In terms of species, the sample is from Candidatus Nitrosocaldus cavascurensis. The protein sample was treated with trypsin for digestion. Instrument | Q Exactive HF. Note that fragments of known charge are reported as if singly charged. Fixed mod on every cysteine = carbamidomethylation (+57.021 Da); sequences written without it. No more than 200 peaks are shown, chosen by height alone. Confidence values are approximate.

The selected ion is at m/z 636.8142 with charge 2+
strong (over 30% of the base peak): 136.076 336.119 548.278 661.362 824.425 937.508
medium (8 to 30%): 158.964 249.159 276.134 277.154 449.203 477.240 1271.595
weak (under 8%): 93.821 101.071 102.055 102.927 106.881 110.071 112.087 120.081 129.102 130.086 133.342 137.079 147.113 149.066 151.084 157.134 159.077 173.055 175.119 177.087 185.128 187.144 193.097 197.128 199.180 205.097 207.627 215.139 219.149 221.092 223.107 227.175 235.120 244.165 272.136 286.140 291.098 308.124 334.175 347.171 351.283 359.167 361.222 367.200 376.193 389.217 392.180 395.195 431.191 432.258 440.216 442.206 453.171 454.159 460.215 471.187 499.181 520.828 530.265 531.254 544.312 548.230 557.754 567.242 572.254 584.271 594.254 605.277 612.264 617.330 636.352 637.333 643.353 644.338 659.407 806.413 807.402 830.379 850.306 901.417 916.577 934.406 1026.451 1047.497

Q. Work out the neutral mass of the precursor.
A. By the relation M = (m/z − 1.00728) × 2, M is 1271.614 Da.

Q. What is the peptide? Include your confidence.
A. DGYLYIATSNR (99%)

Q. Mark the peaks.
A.
- 175.119: y_1
- 376.193: y_3
- 477.240: y_4
- 548.278: y_5
- 661.362: y_6
- 824.425: y_7
- 937.508: y_8
- 173.055: b_2
- 336.119: b_3
- 449.203: b_4
- 612.264: b_5
- 272.136: y_2-17
- 359.167: y_3-17
- 460.215: y_4-17
- 530.265: y_5-18
- 531.254: y_5-17
- 643.353: y_6-18
- 644.338: y_6-17
- 806.413: y_7-18
- 807.402: y_7-17
- 431.191: b_4-18
- 594.254: b_5-18
- 308.124: a_3
- 584.271: a_5
- 157.134: internal IA-28
- 185.128: internal IA
- 193.097: internal GY-28
- 221.092: internal GY
- 249.159: internal YL-28
- 277.154: internal YL
- 334.175: internal GYL
- 440.216: internal YLY
- 112.087: R-17 immonium
- 136.076: Y immonium
- 137.079: Y immonium iso1

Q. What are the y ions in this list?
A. y1, y3, y4, y5, y6, y7 and y8.